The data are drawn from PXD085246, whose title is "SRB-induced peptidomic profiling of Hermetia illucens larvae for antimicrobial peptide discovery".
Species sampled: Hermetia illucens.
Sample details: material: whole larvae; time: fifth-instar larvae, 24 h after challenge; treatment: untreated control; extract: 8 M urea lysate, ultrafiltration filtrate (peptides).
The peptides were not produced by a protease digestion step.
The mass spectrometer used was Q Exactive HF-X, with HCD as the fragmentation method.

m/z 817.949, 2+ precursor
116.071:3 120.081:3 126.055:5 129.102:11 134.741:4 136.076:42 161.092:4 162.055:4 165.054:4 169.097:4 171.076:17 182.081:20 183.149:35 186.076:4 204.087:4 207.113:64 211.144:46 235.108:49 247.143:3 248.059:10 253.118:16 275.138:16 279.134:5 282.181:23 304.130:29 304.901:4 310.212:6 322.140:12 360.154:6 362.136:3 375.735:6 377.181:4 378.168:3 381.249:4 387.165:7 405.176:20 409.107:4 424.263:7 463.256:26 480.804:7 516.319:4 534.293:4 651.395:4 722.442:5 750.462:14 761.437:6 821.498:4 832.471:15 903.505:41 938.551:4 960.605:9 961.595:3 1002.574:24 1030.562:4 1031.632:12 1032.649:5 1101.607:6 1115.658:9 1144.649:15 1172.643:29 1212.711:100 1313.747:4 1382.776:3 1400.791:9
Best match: AYSTPLVAARAAPLAY
Match probability: 99%
Runners-up: none
Mods: none
Elemental formula: C76H119N19O21
Backbone bonds with an ion: 13 of 15
Protein: Larval cuticle protein A2B (HERILL_LOCUS6310, A0A7R8YT67)
Neutral mass: 1633.883 Da
Fragment assignments: {"imm(Y)": 136.076, "internal AP": 169.097, "y1": 182.081, "internal PL-CO": 183.149, "a2": 207.113, "internal PL": 211.144, "b2": 235.108, "y2": 253.118, "internal APL": 282.181, "b3-H2O": 304.130, "internal PLV": 310.212, "b3": 322.140, "internal PLVA": 381.249, "b4-H2O": 405.176, "y4": 463.256, "y5": 534.293, "y7": 761.437, "y8": 832.471, "y9": 903.505, "y10": 1002.574, "b10": 1030.562, "b11": 1101.607, "y11": 1115.658, "a12": 1144.649, "b12": 1172.643, "y12": 1212.711, "y13": 1313.747, "b14": 1382.776, "y14": 1400.791}